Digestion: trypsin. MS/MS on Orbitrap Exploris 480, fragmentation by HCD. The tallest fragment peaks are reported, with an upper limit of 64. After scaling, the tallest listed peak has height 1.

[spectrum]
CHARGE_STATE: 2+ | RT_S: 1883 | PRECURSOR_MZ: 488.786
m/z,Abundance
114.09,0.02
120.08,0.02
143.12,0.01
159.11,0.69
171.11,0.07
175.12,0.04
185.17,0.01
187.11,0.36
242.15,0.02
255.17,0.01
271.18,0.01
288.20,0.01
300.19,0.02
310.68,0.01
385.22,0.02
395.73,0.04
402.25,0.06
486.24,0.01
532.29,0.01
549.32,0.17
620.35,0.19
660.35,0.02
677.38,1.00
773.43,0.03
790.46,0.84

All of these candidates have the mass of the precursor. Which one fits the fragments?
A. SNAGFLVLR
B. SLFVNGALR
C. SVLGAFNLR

SVLGAFNLR, labeled C.

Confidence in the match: 99%
Ion assignments: Imm-F at 120.08 | internal LG-28 at 143.12 | a2 at 159.11 | internal LG at 171.11 | y1 at 175.12 | b2 at 187.11 | internal LGA at 242.15 | y2-17 at 271.18 | y2 at 288.20 | b3 at 300.19 | y5(2+) at 310.68 | y3-17 at 385.22 | y7(2+) at 395.73 | y3 at 402.25 | y4-17 at 532.29 | y4 at 549.32 | y5 at 620.35 | y6-17 at 660.35 | y6 at 677.38 | y7-17 at 773.43 | y7 at 790.46